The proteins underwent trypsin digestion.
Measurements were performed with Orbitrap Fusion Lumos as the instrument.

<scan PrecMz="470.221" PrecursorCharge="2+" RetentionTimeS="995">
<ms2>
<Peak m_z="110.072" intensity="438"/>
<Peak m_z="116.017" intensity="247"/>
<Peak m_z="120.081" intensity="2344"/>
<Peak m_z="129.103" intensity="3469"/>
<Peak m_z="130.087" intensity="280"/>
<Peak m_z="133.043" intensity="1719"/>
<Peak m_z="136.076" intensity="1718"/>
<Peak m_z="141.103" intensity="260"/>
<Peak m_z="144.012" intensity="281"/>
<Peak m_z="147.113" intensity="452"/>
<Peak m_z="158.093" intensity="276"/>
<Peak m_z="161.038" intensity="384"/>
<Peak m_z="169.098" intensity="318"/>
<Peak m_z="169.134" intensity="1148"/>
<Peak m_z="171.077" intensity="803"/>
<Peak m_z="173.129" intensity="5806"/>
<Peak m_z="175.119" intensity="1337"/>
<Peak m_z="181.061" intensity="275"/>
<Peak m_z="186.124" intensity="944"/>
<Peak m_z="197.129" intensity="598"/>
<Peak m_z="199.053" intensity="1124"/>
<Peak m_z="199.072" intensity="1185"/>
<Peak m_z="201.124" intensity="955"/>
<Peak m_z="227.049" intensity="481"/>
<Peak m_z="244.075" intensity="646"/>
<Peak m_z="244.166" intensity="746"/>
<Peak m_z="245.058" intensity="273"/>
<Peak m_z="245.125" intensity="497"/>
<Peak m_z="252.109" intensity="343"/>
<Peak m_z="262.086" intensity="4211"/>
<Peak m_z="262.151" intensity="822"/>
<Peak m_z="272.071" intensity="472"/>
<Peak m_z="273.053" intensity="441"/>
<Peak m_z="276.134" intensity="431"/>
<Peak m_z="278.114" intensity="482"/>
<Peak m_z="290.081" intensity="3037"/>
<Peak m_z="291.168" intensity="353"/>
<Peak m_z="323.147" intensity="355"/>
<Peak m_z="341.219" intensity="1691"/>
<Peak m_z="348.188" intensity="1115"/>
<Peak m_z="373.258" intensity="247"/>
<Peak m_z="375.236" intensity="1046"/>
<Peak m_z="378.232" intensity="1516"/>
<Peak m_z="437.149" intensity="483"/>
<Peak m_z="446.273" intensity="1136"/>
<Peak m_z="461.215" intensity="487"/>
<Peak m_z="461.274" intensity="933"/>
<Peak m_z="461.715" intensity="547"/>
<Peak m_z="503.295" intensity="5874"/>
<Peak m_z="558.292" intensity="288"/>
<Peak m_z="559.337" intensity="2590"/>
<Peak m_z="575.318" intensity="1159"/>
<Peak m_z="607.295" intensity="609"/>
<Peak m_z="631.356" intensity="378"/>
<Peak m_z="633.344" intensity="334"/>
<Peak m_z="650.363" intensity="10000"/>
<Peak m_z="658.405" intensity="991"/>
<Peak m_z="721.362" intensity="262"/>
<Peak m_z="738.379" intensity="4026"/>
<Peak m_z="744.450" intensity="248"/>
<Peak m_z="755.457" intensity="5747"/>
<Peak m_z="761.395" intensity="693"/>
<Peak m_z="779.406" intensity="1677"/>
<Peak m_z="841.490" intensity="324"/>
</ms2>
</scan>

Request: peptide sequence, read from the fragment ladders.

For precursor m/z 470.221 and charge 2+: neutral mass 938.427 Da.

Take water plus a proton (19.018) as the start and read the y series from the C-terminus:
y1 175.119: +156.101 = R
y2 262.151: +87.032 = S
y3 375.236: +113.085 = L/I
y4 446.273: +71.037 = A
y5 503.295: +57.022 = G
y6 650.363: +147.068 = F
y7 779.406: +129.043 = E
The last y ion falls 160.03 short of MH+, which corresponds to C(+57.02)

The b-ion series, read from the N-terminus, with a start of 1.007 (one proton):
b2 290.081: +289.074 = perhaps C(+57.02) + E (order unknown)
b3 437.149: +147.068 = F

Sequence matched: C(+57.02)EFGALSR (theoretical mass 938.428 Da). Caveat: nothing in these steps tells L from I.

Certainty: 0.99
Assigned peaks: 650.363 y6 | 503.295 y5 | 173.129 int. LS-CO | 262.086 a2 | 290.081 b2 | 120.081 immonium F | 133.043 a1 | 779.406 y7 | 175.119 y1 | 446.273 y4 | 375.236 y3 | 201.124 int. LS | 262.151 y2 | 761.395 y7-H2O | 461.715 parent-H2O^2+ M+1 | 245.125 y2-NH3 | 461.215 parent-H2O^2+ | 437.149 b3 | 272.071 b2-H2O | 276.134 int. FGA | 158.093 y1-NH3
Another precursor seems to contribute: GKPVWVVR/2 at m/z 470.79, with 186.124 b2 | 373.258 y3 | 559.337 y4 | 658.405 y5 | 755.457 y6